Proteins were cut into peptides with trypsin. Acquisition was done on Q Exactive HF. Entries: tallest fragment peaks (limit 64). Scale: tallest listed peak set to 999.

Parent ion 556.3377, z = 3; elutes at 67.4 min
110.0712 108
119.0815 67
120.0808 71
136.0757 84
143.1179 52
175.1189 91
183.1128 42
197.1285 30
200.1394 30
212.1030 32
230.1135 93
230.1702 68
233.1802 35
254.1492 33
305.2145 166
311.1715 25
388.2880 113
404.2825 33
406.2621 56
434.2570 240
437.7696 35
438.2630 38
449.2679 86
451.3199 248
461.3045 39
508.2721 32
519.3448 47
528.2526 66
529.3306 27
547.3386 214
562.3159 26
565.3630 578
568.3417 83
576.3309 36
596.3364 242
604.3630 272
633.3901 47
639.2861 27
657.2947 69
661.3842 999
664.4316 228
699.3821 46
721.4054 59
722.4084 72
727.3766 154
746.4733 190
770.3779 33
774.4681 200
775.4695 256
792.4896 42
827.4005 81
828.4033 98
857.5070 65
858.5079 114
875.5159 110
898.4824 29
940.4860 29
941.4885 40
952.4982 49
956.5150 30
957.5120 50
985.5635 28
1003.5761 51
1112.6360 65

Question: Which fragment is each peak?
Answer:
y1 +K(tmtpro) 451.3199
y2 +N 565.3630
y3 +V 664.4316
y4 +Q 792.4896
b1 +(tmtpro)-E 434.2570
b2 +I 547.3386
b3 +G 604.3630
b4 +G 661.3842
b5 +L 774.4681
b6 +T 875.5159
b7 +Q 1003.5761
y4-NH3 775.4695
y5-H2O^2 438.2630
b2-H2O 529.3306
b6-H2O 857.5070
b7-H2O 985.5635
a1 406.2621
a2 519.3448
a4 633.3901
a5 746.4733
internal-TQ-H2O 212.1030
internal-TQ 230.1135
whole tag 305.2145

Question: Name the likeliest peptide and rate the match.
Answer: (tmtpro)-EIGGLTQVNK(tmtpro)
Match confidence: confident, 99%

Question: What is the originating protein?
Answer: AT-rich interaction domain 1A (Arid1a, D4A3E3), residues 1057 to 1066.

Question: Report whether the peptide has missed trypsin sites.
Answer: The peptide contains none.